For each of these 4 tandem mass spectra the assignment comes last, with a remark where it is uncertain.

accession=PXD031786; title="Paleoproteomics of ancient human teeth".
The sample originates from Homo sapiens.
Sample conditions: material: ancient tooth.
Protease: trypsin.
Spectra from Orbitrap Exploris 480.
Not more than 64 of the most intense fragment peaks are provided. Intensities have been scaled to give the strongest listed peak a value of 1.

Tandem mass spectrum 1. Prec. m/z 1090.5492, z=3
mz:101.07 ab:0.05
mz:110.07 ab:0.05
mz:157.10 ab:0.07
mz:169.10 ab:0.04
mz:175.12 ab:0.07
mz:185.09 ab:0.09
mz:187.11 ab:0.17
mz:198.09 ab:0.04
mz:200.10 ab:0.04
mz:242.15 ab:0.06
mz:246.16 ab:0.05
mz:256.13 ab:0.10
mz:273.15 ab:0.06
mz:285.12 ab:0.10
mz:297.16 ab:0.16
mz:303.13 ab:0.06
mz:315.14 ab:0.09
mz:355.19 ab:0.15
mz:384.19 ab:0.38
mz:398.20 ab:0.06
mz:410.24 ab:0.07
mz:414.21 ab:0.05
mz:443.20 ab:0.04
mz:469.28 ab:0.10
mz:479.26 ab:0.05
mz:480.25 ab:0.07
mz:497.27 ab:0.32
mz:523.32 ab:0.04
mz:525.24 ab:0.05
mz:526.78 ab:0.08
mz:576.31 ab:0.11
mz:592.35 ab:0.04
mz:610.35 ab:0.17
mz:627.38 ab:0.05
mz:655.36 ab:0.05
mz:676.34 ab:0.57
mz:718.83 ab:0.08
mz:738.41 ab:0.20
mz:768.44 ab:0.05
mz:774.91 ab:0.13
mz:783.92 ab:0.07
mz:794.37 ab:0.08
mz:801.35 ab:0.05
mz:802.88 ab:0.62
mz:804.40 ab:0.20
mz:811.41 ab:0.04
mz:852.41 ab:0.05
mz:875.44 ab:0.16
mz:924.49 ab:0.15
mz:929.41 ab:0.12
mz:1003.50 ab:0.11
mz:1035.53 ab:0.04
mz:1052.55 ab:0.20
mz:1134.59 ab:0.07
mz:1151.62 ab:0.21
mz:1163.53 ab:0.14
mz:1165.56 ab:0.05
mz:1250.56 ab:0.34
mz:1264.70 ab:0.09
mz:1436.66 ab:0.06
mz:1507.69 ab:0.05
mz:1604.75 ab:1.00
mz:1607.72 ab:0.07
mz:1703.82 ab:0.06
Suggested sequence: SPAQILQWQVLSNTVPAK(+58.01)SC(+57.02)QAQPTTMAR [fair, 75%] / none of these [speculative, 25%]
Neutral mass: 3268.626 Da
Ion assignments:
  101.07 Q immonium
  157.10 a2
  169.10 internal-PA
  175.12 y1
  185.09 b2
  200.10 internal-AQ
  242.15 internal-QI
  246.16 y2
  256.13 b3
  285.12 internal-SNT-H2O
  297.16 internal-PAQ
  303.13 internal-SNT
  315.14 internal-QW
  355.19 internal-PAK(+58.01)
  384.19 b4
  398.20 internal-AQPT
  410.24 internal-PAQI
  414.21 internal-WQV
  443.20 internal-QWQ
  469.28 a5
  479.26 b5-H2O
  480.25 b5-NH3
  497.27 b5
  523.32 internal-PAQIL
  592.35 b6-H2O
  610.35 b6
  676.34 y6
  718.83 y12²⁺
  738.41 b7
  794.37 y14-NH3²⁺
  802.88 y14²⁺
  804.40 y7
  852.41 y15²⁺
  875.44 y8
  924.49 b8
  1003.50 y9
  1035.53 b9-NH3
  1052.55 b9
  1134.59 b10-NH3
  1151.62 b10
  1163.53 y10
  1250.56 y11
  1264.70 b11
  1436.66 y12
  1507.69 y13
  1604.75 y14
  1703.82 y15

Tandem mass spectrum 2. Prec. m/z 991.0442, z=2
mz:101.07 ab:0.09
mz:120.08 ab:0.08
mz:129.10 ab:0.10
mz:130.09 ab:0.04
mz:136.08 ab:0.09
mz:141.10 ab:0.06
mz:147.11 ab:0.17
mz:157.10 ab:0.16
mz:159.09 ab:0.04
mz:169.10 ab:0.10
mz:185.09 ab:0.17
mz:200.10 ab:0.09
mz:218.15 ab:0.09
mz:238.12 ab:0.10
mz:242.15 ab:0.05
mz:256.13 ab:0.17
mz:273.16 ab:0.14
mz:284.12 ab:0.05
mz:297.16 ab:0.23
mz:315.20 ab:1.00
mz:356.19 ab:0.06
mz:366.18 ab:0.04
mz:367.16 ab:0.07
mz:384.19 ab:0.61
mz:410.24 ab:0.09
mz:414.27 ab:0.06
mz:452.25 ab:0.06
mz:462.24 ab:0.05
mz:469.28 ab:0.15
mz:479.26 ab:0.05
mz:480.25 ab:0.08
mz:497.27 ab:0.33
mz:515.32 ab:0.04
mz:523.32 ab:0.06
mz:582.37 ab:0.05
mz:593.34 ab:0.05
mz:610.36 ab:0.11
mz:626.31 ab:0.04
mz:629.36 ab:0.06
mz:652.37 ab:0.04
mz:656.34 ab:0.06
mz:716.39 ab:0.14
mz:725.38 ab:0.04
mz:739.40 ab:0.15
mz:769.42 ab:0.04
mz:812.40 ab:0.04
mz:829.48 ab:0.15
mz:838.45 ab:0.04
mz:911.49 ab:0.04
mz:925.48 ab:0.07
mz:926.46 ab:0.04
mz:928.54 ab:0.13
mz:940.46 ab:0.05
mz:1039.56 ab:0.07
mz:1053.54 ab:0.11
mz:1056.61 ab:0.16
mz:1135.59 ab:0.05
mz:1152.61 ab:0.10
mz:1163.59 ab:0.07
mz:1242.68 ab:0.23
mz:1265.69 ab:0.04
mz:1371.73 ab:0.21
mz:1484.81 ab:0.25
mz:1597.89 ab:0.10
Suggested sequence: SPAQILQ(+0.98)WQVLSNTVPAK [firm, 99%]
Precursor error: +2.9 ppm; Explained intensity: 85%; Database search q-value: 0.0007; Species: Bos taurus; Neutral mass: 1980.074 Da; Order not shown by the fragments: S1-P2
Ion assignments:
  101.07 Q immonium
  129.10 y1-H2O
  130.09 y1-NH3
  141.10 internal-PA-CO
  147.11 y1
  157.10 a2
  159.09 W immonium
  169.10 internal-PA
  185.09 b2
  200.10 internal-AQ
  218.15 y2
  238.12 b3-H2O
  242.15 internal-QI
  256.13 b3
  297.16 internal-PAQ
  315.20 y3
  356.19 a4
  366.18 b4-H2O
  367.16 b4-NH3
  384.19 b4
  410.24 internal-PAQI
  414.27 y4
  469.28 a5
  479.26 b5-H2O
  480.25 b5-NH3
  497.27 b5
  515.32 y5
  523.32 internal-PAQIL
  610.36 b6
  629.36 y6
  652.37 internal-PAQILQ(+0.98)
  716.39 y7
  739.40 b7
  829.48 y8
  925.48 b8
  928.54 y9
  1053.54 b9
  1056.61 y10
  1152.61 b10
  1242.68 y11
  1265.69 b11
  1371.73 y12
  1484.81 y13
  1597.89 y14

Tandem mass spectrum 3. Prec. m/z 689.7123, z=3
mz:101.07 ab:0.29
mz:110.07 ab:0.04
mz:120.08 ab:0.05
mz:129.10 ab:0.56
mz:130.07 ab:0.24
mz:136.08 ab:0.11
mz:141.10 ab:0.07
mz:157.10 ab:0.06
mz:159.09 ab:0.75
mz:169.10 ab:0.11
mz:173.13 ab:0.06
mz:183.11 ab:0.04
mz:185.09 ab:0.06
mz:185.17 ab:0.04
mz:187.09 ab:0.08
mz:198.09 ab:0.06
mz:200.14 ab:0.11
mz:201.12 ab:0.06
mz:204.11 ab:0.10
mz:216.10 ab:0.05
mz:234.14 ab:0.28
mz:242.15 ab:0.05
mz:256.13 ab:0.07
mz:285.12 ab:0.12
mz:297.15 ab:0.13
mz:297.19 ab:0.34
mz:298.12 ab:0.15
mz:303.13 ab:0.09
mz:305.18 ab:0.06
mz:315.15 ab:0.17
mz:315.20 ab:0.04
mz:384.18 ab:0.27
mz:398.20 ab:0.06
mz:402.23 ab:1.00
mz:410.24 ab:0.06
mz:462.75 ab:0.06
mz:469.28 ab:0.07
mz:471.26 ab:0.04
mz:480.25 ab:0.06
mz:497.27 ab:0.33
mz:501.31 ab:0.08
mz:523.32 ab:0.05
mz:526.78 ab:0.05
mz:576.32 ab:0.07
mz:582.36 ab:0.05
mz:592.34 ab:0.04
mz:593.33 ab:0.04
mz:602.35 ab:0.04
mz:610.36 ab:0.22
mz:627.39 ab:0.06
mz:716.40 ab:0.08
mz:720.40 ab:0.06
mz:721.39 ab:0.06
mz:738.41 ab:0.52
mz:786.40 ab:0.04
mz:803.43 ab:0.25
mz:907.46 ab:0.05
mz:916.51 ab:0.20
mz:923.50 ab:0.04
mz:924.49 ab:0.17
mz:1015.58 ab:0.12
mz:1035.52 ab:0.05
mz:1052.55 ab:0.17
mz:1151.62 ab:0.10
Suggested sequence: SPAQILQWQVLSNTVPAKS [firm, 99%]
Precursor error: -0.5 ppm; Explained intensity: 79%; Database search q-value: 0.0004; Species: Bos taurus; Neutral mass: 2066.115 Da; Termini: one end was not made by the enzyme; Order not shown by the fragments: S1-P2, K18-S19
Ion assignments:
  101.07 Q immonium
  141.10 internal-PA-CO
  157.10 a2
  159.09 W immonium
  169.10 internal-PA
  173.13 internal-LS-CO
  183.11 internal-LS-H2O
  185.09 b2
  198.09 internal-NT-H2O
  200.14 internal-AK
  201.12 internal-LS
  216.10 internal-NT
  234.14 y2
  242.15 y5-H2O²⁺
  256.13 b3
  285.12 internal-SNT-H2O
  297.15 internal-PAQ
  297.19 internal-PAK
  303.13 internal-SNT
  305.18 y3
  315.15 internal-QW
  384.18 b4
  402.23 y4
  410.24 internal-PAQI
  469.28 a5
  480.25 b5-NH3
  497.27 b5
  501.31 y5
  523.32 internal-PAQIL
  582.36 a6
  593.33 b6-NH3
  602.35 y6
  610.36 b6
  716.40 y7
  720.40 b7-H2O
  721.39 b7-NH3
  738.41 b7
  786.40 y8-NH3
  803.43 y8
  907.46 b8-NH3
  916.51 y9
  924.49 b8
  1015.58 y10
  1035.52 b9-NH3
  1052.55 b9
  1151.62 b10

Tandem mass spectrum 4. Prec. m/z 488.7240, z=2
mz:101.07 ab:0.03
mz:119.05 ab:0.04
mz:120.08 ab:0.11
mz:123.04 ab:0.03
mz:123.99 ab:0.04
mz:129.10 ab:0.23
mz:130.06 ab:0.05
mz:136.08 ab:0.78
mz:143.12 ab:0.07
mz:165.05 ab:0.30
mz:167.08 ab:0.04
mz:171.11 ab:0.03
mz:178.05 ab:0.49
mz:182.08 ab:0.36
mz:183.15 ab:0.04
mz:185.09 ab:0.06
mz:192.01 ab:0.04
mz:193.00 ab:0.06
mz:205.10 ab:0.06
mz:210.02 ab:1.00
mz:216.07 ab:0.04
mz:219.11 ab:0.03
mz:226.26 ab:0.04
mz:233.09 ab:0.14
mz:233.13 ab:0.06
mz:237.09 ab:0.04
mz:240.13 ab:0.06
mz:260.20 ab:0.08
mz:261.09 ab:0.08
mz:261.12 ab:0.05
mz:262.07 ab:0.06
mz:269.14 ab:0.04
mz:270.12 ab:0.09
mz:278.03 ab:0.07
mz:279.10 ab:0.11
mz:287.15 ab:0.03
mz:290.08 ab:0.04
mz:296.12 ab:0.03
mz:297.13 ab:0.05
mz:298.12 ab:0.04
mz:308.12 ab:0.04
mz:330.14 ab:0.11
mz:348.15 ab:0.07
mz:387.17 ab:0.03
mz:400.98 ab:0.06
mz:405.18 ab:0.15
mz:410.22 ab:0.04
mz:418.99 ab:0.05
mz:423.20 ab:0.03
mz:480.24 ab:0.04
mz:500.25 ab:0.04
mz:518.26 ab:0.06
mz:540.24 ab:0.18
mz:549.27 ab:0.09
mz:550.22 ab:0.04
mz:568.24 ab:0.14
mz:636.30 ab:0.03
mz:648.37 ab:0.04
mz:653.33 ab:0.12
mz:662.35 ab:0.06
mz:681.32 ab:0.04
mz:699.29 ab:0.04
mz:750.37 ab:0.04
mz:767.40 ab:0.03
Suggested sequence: YPSYGLNY [good, 95%]
Precursor error: -0.4 ppm; Explained intensity: 35%; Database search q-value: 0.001; Species: Bos taurus; Neutral mass: 975.433 Da; Termini: one end was not made by the enzyme; Order not shown by the fragments: Y1-P2, Y4-G5
Ion assignments:
  136.08 Y immonium
  182.08 y1
  233.13 a2
  261.12 b2
  279.10 y2-NH3
  296.12 y2
  308.12 internal-SYG
  330.14 b3-H2O
  348.15 b3
  405.18 internal-PSYG
  518.26 internal-PSYGL
  540.24 a5
  568.24 b5
  653.33 a6
  681.32 b6
  699.29 y6-NH3